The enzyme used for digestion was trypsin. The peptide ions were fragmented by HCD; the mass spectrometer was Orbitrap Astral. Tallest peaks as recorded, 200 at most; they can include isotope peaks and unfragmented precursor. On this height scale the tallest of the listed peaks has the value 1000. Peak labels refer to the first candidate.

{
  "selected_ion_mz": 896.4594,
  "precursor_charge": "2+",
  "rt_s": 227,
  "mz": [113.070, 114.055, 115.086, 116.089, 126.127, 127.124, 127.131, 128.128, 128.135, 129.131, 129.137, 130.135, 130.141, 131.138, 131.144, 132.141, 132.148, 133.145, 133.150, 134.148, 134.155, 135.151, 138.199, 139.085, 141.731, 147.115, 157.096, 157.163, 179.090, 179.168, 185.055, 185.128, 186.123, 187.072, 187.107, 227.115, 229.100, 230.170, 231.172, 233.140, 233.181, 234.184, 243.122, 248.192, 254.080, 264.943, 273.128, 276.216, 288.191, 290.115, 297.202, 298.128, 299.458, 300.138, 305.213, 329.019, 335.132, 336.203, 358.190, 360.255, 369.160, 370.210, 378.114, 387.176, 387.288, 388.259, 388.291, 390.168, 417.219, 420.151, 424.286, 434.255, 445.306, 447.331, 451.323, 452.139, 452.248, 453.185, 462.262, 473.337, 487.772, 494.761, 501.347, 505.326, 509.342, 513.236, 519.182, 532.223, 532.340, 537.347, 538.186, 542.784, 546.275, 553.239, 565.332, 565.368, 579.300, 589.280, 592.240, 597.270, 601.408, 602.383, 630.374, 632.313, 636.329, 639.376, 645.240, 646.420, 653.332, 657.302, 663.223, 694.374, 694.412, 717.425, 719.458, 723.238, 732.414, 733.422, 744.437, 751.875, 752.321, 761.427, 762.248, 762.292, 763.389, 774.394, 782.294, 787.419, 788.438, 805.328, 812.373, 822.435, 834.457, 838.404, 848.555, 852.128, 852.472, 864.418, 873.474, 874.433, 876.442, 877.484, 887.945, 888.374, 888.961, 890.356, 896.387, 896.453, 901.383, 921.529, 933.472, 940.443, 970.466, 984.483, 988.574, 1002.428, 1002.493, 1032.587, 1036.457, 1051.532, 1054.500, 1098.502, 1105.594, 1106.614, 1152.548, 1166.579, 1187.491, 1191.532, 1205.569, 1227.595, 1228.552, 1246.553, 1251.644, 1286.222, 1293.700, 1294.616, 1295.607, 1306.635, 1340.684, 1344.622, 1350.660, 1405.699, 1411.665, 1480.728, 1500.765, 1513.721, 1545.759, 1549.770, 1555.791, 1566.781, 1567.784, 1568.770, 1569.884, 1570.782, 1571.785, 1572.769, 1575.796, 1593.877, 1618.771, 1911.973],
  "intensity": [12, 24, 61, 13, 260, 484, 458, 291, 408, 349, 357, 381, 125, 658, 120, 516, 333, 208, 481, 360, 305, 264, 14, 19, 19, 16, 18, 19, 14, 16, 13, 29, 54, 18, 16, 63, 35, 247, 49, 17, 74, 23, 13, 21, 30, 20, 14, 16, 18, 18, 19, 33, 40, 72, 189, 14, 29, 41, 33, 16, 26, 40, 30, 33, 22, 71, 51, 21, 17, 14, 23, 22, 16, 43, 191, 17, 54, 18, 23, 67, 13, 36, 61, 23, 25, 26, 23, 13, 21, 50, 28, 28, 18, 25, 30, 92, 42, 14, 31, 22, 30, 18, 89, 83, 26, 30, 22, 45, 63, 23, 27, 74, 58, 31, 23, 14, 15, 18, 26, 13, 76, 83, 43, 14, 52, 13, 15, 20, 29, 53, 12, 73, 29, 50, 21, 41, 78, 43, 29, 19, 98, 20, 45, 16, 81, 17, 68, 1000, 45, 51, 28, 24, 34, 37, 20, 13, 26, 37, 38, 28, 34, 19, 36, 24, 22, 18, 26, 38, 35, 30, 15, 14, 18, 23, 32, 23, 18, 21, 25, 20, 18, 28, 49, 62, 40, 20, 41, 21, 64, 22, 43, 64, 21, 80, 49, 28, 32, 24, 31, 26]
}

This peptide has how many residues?
Residue count: 10.

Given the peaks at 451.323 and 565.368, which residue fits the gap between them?
The distance between the peaks is 114.045, which fits the residue mass of asparagine (N), 114.043.

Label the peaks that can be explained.
mz,ion
451.323,y1
565.368,y2
694.412,y3
852.472,y5
1227.595,y8
1340.684,y9
452.248,b1
565.332,b2
694.374,b3
940.443,b5
1098.502,b7
834.457,y5-H2O
876.442,b5-CH4SO
933.472,b6-CH4SO
537.347,a2
887.945,p-NH3 2+
305.213,cleaved tag
126.127,reporter ion
127.124,reporter ion
127.131,reporter ion
128.128,reporter ion
128.135,reporter ion
129.131,reporter ion
129.137,reporter ion
130.135,reporter ion
130.141,reporter ion
131.138,reporter ion
131.144,reporter ion
132.141,reporter ion
132.148,reporter ion
133.145,reporter ion
133.150,reporter ion
134.148,reporter ion
134.155,reporter ion
135.151,reporter ion

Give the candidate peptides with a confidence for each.
(+304.21)-M(+15.99)IEMDGTENK(+304.21)
Assignment confidence: 99%